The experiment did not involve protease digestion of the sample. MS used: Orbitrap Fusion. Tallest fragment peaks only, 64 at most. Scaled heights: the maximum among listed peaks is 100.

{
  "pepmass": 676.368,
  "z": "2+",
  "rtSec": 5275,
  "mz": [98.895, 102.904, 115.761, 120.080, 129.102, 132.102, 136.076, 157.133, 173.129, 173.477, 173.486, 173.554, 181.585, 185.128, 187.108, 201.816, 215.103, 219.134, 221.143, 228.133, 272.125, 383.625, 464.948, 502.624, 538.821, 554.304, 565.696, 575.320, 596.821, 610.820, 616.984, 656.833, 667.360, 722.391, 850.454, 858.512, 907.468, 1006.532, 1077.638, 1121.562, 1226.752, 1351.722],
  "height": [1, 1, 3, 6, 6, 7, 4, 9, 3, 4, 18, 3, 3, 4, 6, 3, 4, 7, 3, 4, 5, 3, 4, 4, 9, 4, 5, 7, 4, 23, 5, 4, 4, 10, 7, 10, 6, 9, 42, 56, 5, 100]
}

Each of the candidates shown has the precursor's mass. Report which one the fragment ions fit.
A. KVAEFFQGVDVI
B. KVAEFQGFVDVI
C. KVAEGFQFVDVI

Result: A, KVAEFFQGVDVI.

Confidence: 0.99
Fragment ions: {"120.080": "immonium F", "132.102": "y1", "272.125": "GVD internal", "575.320": "b5", "610.820": "b11²⁺", "667.360": "p-H2O²⁺", "722.391": "b6", "850.454": "b7", "907.468": "b8", "1006.532": "b9", "1121.562": "b10", "1351.722": "p"}